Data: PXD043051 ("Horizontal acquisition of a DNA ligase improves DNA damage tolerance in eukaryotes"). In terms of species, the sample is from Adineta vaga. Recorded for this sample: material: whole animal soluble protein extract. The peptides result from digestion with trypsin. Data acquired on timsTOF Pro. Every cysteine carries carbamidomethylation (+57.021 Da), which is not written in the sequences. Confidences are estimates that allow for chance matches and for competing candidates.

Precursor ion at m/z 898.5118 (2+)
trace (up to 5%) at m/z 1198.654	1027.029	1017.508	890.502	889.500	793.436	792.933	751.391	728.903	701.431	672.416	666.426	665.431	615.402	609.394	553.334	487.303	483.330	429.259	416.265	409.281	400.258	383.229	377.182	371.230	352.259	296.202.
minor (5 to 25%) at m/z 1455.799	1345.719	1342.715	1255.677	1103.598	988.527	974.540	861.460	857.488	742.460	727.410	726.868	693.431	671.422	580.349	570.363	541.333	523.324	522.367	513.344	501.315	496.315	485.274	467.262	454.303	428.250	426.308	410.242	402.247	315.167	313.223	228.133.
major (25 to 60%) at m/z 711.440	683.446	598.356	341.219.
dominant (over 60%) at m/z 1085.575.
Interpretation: GIGLISGLPMDAGLVGLGR (0.99)
Monoisotopic mass: 1795.0026 Da
Share of listed intensity explained: 72%
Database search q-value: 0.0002
Order taken from the database: G1-G3, G13-L14, G16-R19
Peak annotations:
ion	m/z
y11+	1085.575
b8+	711.440
b7+	598.356
b4+	341.219
a8+	683.446
b8-H2O+	693.431
a5+	426.308
b5+	454.303
y8+	742.460
b6+	541.333
y14+	1342.715
y13+	1255.677
b7-H2O+	580.349
y4+	402.247
a7+	570.363
y9+	857.488
a4+	313.223
y7+	671.422
y5+	501.315
b3+	228.133
b6-H2O+	523.324
y15+	1455.799
y10+	988.527
precursor-H2O++	889.500
y12+	1198.654
int(GLIS)	371.230